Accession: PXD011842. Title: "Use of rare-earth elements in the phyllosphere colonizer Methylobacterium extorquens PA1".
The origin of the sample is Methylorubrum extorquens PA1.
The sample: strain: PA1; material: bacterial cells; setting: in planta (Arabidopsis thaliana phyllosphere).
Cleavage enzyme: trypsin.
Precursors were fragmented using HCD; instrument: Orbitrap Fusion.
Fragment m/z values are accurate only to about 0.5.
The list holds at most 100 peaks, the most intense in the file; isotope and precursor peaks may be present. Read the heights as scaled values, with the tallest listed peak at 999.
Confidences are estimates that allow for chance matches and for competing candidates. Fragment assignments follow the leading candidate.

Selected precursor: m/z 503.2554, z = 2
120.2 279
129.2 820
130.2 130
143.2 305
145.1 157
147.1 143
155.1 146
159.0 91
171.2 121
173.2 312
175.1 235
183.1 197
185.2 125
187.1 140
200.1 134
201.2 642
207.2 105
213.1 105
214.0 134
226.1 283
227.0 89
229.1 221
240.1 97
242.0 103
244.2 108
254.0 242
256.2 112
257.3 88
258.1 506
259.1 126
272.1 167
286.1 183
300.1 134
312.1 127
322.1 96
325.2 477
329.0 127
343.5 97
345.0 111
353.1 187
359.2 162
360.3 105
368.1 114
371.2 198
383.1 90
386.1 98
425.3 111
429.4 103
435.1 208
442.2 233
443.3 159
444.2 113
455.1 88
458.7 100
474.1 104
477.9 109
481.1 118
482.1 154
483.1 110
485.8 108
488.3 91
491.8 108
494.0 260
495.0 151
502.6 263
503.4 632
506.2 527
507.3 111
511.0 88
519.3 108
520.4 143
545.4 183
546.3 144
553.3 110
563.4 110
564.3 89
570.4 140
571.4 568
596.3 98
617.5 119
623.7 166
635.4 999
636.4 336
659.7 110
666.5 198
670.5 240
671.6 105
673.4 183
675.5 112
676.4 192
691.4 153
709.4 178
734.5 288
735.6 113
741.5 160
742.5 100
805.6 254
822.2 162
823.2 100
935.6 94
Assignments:
| m/z | ion |
|---|---|
| 173.2 | a2 |
| 175.1 | y1 |
| 183.1 | b2-H2O |
| 201.2 | b2 |
| 244.2 | a3 |
| 272.1 | b3 |
| 322.1 | y2 |
| 371.2 | b4 |
| 435.1 | y3 |
| 506.2 | y4 |
| 507.3 | y4 M+1 |
| 553.3 | b6-H2O |
| 571.4 | b6 |
| 635.4 | y5 |
| 636.4 | y5 M+1 |
| 734.5 | y6 |
| 735.6 | y6 M+1 |
| 805.6 | y7 |
Interpretation: EAAVEALM(+15.99)R
Estimated confidence: confident, 99%
Formula: C41H72N12O15S | Monoisotopic mass: 1004.4961 Da | Precursor error: +0.2 ppm | Explained intensity: 29% | Order taken from the database: E1-A2